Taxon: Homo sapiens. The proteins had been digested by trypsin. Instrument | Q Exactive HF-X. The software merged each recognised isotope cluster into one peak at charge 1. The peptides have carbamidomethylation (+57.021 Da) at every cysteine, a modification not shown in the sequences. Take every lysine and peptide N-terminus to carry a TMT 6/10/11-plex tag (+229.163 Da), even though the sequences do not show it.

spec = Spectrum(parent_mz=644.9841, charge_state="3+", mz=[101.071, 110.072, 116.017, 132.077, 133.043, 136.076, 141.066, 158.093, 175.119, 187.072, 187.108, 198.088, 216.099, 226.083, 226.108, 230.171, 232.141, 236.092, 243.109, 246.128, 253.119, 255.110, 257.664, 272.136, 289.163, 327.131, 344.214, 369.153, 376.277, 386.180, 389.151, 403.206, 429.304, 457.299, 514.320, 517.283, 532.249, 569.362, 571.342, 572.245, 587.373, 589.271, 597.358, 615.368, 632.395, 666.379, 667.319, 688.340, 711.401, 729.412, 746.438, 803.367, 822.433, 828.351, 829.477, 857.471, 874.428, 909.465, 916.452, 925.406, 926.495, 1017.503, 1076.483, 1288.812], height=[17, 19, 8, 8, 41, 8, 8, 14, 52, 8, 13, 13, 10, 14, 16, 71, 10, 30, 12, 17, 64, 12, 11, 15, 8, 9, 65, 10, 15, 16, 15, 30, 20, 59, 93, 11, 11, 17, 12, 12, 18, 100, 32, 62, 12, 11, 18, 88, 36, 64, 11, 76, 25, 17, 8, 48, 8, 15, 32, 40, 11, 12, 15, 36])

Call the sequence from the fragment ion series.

Neutral precursor mass: 1931.930 Da, from m/z 644.9841 at charge 3+.

y series | from C-terminus | start H2O + H+ (19.018):
y1 175.119: +156.101 = R
y2 289.163: +114.044 = N
y3 403.206: +114.043 = N
y4 532.249: +129.043 = E
y5 589.271: +57.022 = G
y6 688.340: +99.069 = V
y7 803.367: +115.027 = D
y8 916.452: +113.085 = L/I
y9 1076.483: +160.031 = C(+57.02)
From the final y ion to the whole peptide (MH+): 856.45 = a gap (residues unknown)

b series, read from the N-terminus, starting from a proton (1.007):
b1 344.214: +343.207 = N with the terminal +229.16
b2 457.299: +113.085 = L/I
b3 514.320: +57.021 = G
b4 615.368: +101.048 = T
b5 729.412: +114.044 = N
b6 857.471: +128.059 = Q
b7 1017.503: +160.032 = C(+57.02)

Peptide match NLGTNQCLDVGENNR; calc. mass 1931.932 Da. These steps cannot tell L from I.

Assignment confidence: 0.99
Labelled peaks:
Imm-Q: 101.071
Imm-C(cam): 133.043
y1-NH3: 158.093
y1: 175.119
int GE: 187.072
int TN-H2O: 198.088
int TN: 216.099
whole tag: 230.171
int NQ: 243.109
y2-NH3: 272.136
y2: 289.163
b1: 344.214
y3-NH3: 386.180
int CLD: 389.151
y3: 403.206
a2: 429.304
b2: 457.299
b3: 514.320
y4: 532.249
y5-NH3: 572.245
a4: 587.373
y5: 589.271
b4-H2O: 597.358
b4: 615.368
y6: 688.340
b5-H2O: 711.401
b5: 729.412
y7: 803.367
a6: 829.477
b6: 857.471
y8: 916.452
b7: 1017.503
y9: 1076.483